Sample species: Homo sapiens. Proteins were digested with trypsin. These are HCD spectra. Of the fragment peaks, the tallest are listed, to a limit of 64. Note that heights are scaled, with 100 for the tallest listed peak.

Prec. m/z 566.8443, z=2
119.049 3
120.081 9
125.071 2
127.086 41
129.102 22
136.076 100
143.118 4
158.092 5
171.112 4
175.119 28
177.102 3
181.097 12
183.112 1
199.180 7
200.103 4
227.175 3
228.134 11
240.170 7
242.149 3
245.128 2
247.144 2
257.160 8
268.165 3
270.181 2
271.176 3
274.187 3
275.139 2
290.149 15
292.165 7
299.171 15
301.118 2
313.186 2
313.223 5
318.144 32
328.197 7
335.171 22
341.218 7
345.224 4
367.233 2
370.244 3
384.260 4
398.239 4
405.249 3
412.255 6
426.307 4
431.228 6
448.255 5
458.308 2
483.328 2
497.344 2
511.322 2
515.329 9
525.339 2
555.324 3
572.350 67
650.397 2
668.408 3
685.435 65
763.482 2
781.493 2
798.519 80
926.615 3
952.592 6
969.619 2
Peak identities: y1 +R 175.119 | y2 +V 274.187 | y3 +A 345.224 | y4 +L 458.308 | y5 +G 515.329 | y6 +G 572.350 | y7 +L 685.435 | y8 +L 798.519 | y9 +K 926.615 | b2 +(carb)-YK 335.171 | b3 +L 448.255 | y1-17 158.092 | y2-17 257.160 | y3-17 328.197 | y6-17 555.324 | y7-17 668.408 | y8-17 781.493 | b2-17 318.144 | b3-17 431.228 | internal LG-28 143.118 | internal LG 171.112 | internal LL-28 199.180 | internal LL 227.175 | internal LGG 228.134 | internal GLA 242.149 | internal GGLA 299.171 | internal LLGG 341.218 | immonium Y 136.076
Putative peptide: (carb)-YKLLGGLAVR, secure
PTMs: carbamylation on the N-terminus
Elemental formula: C52H89N15O13
Bond coverage: 9 of 9
Measured neutral mass: 1131.674 Da